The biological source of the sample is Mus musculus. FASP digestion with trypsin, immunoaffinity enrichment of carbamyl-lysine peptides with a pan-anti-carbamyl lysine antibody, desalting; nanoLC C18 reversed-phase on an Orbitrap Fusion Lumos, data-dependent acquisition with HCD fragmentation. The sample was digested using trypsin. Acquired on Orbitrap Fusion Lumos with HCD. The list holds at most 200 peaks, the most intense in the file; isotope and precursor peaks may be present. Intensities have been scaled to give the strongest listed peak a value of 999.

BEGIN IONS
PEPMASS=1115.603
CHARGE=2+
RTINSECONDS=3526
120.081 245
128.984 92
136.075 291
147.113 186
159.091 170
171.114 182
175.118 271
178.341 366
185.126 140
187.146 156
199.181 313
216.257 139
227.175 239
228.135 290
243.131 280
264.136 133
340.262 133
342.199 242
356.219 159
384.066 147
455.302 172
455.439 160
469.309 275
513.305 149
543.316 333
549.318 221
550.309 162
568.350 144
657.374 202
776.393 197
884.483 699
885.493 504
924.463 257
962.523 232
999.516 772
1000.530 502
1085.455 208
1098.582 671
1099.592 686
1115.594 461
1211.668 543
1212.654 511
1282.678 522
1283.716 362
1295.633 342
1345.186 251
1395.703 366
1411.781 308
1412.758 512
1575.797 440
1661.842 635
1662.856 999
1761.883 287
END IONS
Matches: unidentified